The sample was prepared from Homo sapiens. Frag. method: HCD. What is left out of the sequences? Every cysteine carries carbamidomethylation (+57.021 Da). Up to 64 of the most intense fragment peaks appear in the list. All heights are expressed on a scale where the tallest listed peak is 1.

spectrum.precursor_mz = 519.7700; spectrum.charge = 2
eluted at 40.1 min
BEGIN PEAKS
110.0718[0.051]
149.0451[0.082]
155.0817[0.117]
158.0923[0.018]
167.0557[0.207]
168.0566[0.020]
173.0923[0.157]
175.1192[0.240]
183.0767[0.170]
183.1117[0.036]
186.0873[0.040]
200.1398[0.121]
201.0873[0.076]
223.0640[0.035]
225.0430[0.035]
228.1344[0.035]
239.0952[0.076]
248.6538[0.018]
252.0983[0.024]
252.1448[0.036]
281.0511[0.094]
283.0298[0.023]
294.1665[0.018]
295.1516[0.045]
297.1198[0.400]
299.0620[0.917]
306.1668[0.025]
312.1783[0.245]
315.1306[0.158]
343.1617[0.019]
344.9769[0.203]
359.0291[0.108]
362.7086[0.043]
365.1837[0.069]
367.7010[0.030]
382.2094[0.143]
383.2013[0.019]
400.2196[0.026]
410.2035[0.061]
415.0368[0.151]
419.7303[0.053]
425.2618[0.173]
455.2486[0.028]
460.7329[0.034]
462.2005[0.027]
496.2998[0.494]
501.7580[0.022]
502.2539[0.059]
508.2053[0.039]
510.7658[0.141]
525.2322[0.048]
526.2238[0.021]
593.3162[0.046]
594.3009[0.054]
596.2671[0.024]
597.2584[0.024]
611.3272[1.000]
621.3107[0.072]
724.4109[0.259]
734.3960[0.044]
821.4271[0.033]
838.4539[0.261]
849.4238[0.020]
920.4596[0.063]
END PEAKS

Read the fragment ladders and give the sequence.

From precursor m/z 519.7700 and charge 2+, the neutral mass comes to 1037.525 Da.

Starting from water plus a proton (19.018), the y series reads from the C-terminus:
y1 175.1192: +156.1014 = R
y2 312.1783: +137.0591 = H
y3 425.2618: +113.0835 = L/I
y4 496.2998: +71.0380 = A
y5 611.3272: +115.0274 = D
y6 724.4109: +113.0837 = L/I
y7 838.4539: +114.0430 = N
From: last y ion; to: whole peptide (MH+); difference: 200.08 = perhaps A + E (order unknown)

Starting from a proton (1.007), the b series reads from the N-terminus:
b2 201.0873: +200.0800 = perhaps A + E (order unknown)
b3 315.1306: +114.0433 = N

From these steps alone: [200.0800 Da]NLDALHR. Any L could be I.

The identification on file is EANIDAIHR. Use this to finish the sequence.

The gap of 200.0800 is EA, calculated 200.080.
Total: 1037.525 Da calculated, 1037.525 Da from the precursor.

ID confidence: near certain
Assigned peaks:
y1: 175.1192
y2: 312.1783
y3: 425.2618
y4: 496.2998
y4(2+): 248.6538
y5: 611.3272
y5(2+): 306.1668
y6: 724.4109
y6(2+): 362.7086
y7: 838.4539
y7(2+): 419.7303
y8(2+): 455.2486
b2: 201.0873
b3: 315.1306
y1-NH3: 158.0923
y2-H2O: 294.1665
y2-NH3: 295.1516
y5-H2O: 593.3162
y5-NH3: 594.3009
y7-NH3: 821.4271
b2-H2O: 183.0767
b3-H2O: 297.1198
b4-H2O: 410.2035
b5-H2O: 525.2322
b6-H2O: 596.2671
b6-NH3: 597.2584
a2: 173.0923
precursor-H2O(2+): 510.7658
internal-AN: 186.0873
internal-NI-CO: 200.1398
internal-NI: 228.1344
internal-NID: 343.1617
H immonium: 110.0718